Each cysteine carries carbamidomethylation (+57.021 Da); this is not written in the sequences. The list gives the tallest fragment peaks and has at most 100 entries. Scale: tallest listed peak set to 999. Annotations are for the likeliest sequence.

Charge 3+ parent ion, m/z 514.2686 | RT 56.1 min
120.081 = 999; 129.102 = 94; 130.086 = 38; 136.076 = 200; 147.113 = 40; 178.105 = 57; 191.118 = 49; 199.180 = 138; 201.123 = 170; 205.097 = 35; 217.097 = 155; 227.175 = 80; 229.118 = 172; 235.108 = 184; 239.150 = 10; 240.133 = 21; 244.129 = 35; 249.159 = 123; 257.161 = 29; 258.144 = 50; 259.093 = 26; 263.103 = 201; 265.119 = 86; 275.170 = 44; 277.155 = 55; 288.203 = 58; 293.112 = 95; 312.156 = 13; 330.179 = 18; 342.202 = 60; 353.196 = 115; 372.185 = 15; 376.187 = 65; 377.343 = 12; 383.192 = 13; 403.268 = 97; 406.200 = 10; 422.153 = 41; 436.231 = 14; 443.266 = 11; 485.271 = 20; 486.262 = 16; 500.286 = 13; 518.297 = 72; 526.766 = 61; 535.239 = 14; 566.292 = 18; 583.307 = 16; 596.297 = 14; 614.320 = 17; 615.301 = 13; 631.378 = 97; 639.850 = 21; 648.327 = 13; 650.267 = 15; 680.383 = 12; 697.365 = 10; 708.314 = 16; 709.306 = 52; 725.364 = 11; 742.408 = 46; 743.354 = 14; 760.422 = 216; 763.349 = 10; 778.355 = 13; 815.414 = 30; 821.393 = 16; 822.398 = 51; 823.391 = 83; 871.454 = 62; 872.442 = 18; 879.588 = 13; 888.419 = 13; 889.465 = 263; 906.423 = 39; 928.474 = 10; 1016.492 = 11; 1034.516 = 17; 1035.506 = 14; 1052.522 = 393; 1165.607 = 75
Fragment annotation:
120.081  imm. F
129.102  y1-H2O
130.086  y1-NH3
136.076  imm. Y
147.113  y1
199.180  int(LL-CO)
201.123  int(DL-CO)
227.175  int(LL)
229.118  int(DL)
235.108  a2
244.129  int(DK)
249.159  int(LY-CO)
257.161  y2-H2O
258.144  y2-NH3
259.093  int(EE)
263.103  b2
265.119  int(YE-CO)
275.170  y2
277.155  int(LY)
293.112  int(YE)
342.202  int(DLL)
372.185  int(DKQ)
376.187  b3
403.268  y3
406.200  int(LYE)
422.153  int(YEE)
436.231  y7-H2O 2+
485.271  int(LDKQ)
500.286  y4-H2O
518.297  y4
526.766  y8 2+
535.239  int(LYEE)
583.307  y9 2+
631.378  y5
639.850  y10 2+
697.365  y11 2+
742.408  y6-H2O
760.422  y6
871.454  y7-H2O
872.442  y7-NH3
889.465  y7
1034.516  y8-H2O
1035.506  y8-NH3
1052.522  y8
1165.607  y9
Assignment: FDLLYEELDKQK, firm
Calculated monoisotopic mass: 1539.7821 Da
Error: +1.2 ppm
Bond coverage: 11 of 11
Protein: EDE1 protein (SMACR_08160, A0A8S8ZCT8)
Residues: 308-319

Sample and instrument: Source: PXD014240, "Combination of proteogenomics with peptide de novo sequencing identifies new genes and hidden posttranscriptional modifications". The biological material was derived from Sordaria macrospora. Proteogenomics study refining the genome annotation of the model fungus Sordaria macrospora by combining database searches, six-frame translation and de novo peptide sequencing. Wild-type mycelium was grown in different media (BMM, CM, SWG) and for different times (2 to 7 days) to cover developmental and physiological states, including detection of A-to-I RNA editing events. Sample details: strain: R19027 (wild type); genotype: wild type; genome: PRJNA391581; material: mycelium; time: 7 days; medium: BMM liquid medium; method: trypsin digestion, pH 8. The protein sample was treated with trypsin for digestion.